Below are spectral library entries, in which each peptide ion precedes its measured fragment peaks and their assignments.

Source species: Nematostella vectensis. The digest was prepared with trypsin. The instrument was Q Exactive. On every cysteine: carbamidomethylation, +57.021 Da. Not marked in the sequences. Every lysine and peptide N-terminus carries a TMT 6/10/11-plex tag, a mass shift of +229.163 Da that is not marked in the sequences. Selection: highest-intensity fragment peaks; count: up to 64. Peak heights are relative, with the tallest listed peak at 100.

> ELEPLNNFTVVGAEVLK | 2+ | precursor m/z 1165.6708
[100.102, 2]
[110.071, 3]
[120.080, 5] [imm. F]
[136.075, 3]
[175.118, 2]
[176.159, 8]
[183.149, 3] [int. PL-CO]
[188.159, 5]
[211.143, 3] [int. PL]
[229.092, 3] [int. NN]
[230.169, 62] [whole tag]
[248.180, 2]
[325.186, 5] [int. PLN]
[331.216, 15] [a1]
[343.252, 2]
[357.175, 4] [int. VGAE]
[359.211, 52] [b1]
[376.274, 53] [y1]
[439.228, 4] [int. PLNN]
[444.300, 12] [a2]
[464.270, 3]
[472.295, 37] [b2]
[489.358, 28] [y2]
[558.303, 2]
[573.342, 23] [a3]
[577.352, 3]
[586.296, 4] [int. PLNNF]
[588.426, 19] [y3]
[601.337, 100] [b3]
[652.306, 2]
[669.332, 4]
[687.347, 2] [int. PLNNFT]
[698.389, 10] [b4]
[717.468, 10] [y4]
[768.401, 3]
[783.478, 7] [a5]
[788.505, 7] [y5]
[811.472, 14] [b5]
[845.526, 39] [y6]
[925.516, 10] [b6]
[944.593, 24] [y7]
[1039.557, 14] [b7]
[1043.663, 10] [y8]
[1144.710, 10] [y9]
[1158.637, 2] [a8]
[1186.627, 10] [b8]
[1269.662, 5] [b9-H2O]
[1287.673, 8] [b9]
[1291.778, 5] [y10]
[1368.729, 4] [b10-H2O]
[1386.740, 6] [b10]
[1405.815, 4] [y11]
[1485.809, 5] [b11]
[1519.861, 3] [y12]
[1704.925, 2]
[1713.968, 2]
[1730.000, 8] [y14]
[1731.000, 18]
[1743.916, 3]
[1842.986, 2]
[1860.038, 2]
[2173.219, 3]
[2174.208, 8]
[2313.319, 12]
Certainty: very high, 99%

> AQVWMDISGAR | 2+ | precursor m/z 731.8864
[100.103, 3]
[101.071, 4] [imm. Q]
[102.055, 3]
[104.053, 3] [imm. M]
[110.071, 19]
[112.087, 7] [imm. R-NH3]
[115.087, 3]
[116.070, 3]
[120.081, 11]
[133.043, 3]
[136.075, 17]
[140.047, 6]
[158.092, 10] [y1-NH3]
[158.135, 6]
[175.118, 34] [y1]
[176.159, 15]
[188.159, 12]
[229.128, 3] [y2-NH3]
[230.169, 100] [whole tag]
[232.140, 3]
[247.074, 3] [int. MD]
[248.180, 11]
[273.211, 14] [a1]
[286.150, 5] [y3-NH3]
[301.206, 22] [b1]
[315.258, 5]
[321.155, 3]
[343.253, 8]
[345.196, 6]
[373.183, 6] [y4-NH3]
[376.274, 15]
[390.207, 6] [y4]
[401.271, 5] [a2]
[410.229, 3]
[429.264, 28] [b2]
[433.152, 5] [int. WMD]
[456.336, 4]
[473.326, 19]
[500.338, 9] [a3]
[503.292, 52] [y5]
[528.332, 21] [b3]
[580.280, 4]
[618.318, 5] [y6]
[628.382, 4]
[641.378, 4]
[645.410, 3]
[714.410, 13] [b4]
[749.358, 6] [y7]
[845.449, 6] [b5]
[887.604, 10]
[935.435, 16] [y8]
[956.574, 7]
[960.478, 41] [b6]
[990.522, 4]
[1034.504, 10] [y9]
[1073.554, 3] [b7]
[1113.697, 29]
[1145.527, 4] [y10-NH3]
[1162.563, 9] [y10]
[1233.601, 9]
[1287.606, 8]
[1304.622, 15]
[1305.627, 44]
[1444.751, 5]
Certainty: very high, 99%

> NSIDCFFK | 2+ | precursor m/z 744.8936
[100.102, 2]
[102.054, 2]
[110.070, 7]
[120.079, 9] [imm. F]
[133.041, 2] [imm. C(cam)]
[136.074, 6]
[140.045, 3]
[158.133, 7]
[159.090, 8]
[175.117, 3]
[176.157, 20]
[188.157, 13]
[219.144, 2]
[229.163, 2]
[230.167, 100] [whole tag]
[247.194, 4]
[273.209, 4]
[301.203, 6]
[316.214, 9] [a1]
[343.249, 3]
[344.209, 26] [b1]
[366.210, 2]
[376.271, 40] [y1]
[403.245, 9] [a2]
[431.240, 28] [b2]
[442.318, 3]
[516.328, 9] [a3]
[523.338, 21] [y2]
[526.312, 2] [b3-H2O]
[539.332, 3]
[544.323, 13] [b3]
[561.348, 2]
[587.366, 3]
[642.321, 3] [b4-NH3]
[659.348, 53] [b4]
[670.404, 13] [y3]
[673.305, 3]
[712.899, 9]
[728.370, 3]
[735.885, 8] [prec-H2O++]
[736.377, 16] [prec-NH3++]
[788.328, 3]
[791.379, 7] [a5]
[798.443, 2]
[819.376, 16] [b5]
[830.432, 39] [y4]
[875.434, 3]
[938.449, 9] [a6]
[945.457, 24] [y5]
[966.443, 16] [b6]
[1058.541, 7] [y6]
[1085.516, 5] [a7]
[1113.512, 10] [b7]
[1124.597, 2]
[1131.520, 6]
[1145.572, 12] [y7]
[1174.518, 2]
[1242.578, 2]
[1259.612, 11]
[1267.664, 2]
[1301.631, 2]
[1312.642, 2]
[1313.627, 12]
[1330.648, 37]
Certainty: very high, 99%